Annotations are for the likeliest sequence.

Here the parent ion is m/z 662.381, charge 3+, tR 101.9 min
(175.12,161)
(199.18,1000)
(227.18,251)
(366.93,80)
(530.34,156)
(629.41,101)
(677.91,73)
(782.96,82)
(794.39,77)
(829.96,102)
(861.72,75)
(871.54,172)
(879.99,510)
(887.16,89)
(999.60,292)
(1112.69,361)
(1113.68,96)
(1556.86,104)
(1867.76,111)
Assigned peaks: y1+ 175.12 | a2+ 199.18 | b2+ 227.18 | y4+ 530.34 | y5+ 629.41 | y11++ 677.91 | y7+ 871.54 | y15++ 879.99 | y8+ 999.60 | y9+ 1112.69 | y13+ 1556.86
Candidates, best first:
* IITTSDEILQELVNLKR [99%]
Mods: none
Molecular formula: C87H153N23O29
Monoisotopic mass: 1984.1205 Da
Protein: Flagellar basal-body rod protein FlgG (flgG, P23446)
Location: 248-264

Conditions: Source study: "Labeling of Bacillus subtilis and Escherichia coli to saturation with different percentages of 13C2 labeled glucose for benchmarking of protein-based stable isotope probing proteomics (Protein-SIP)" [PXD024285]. The study covers Escherichia coli and Bacillus subtilis subsp. subtilis 6051-HGW. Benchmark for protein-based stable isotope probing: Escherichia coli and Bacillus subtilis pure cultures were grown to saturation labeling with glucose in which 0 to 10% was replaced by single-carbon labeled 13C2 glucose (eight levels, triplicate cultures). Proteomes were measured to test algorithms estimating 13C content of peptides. Conditions of this sample: strain: ATCC 6051; material: cells; medium: Bacillus minimal medium with glucose; treatment: glucose-2-13C labeling; dose: 0% 13C2 glucose (natural abundance). Enzymatic digestion was performed using trypsin. Run on Q Exactive Plus, fragmented with HCD.